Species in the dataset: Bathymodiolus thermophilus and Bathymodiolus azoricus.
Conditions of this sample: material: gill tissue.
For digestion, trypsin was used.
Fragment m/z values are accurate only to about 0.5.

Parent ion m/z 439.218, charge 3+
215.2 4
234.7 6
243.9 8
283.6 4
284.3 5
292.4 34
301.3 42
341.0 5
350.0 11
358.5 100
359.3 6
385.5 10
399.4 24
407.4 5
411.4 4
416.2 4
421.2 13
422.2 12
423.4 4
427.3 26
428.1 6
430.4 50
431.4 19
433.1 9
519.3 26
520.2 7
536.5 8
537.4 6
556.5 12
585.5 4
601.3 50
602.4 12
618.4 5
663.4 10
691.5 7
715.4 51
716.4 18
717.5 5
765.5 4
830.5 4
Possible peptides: {"RQNSDPVDAWK": "98%"}
Molecular formula: C56H86N18O19
Bond coverage: 5 of 10
Observed mass: 1314.632 Da
Order not fixed by the main ion series: R1-S4, D8-W10
Labelled peaks: b4(2+) = 243.9, b5-H2O(2+) = 292.4, b5(2+) = 301.3, b6(2+) = 350.0, y6(2+) = 358.5, b7(2+) or b3 = 399.4, y4 = 519.3, y4 iso1 = 520.2, b10(2+) = 585.5, b5 = 601.3, b5 iso1 = 602.4, y5 = 618.4, y6 = 715.4, y6 iso1 = 716.4, y7 = 830.5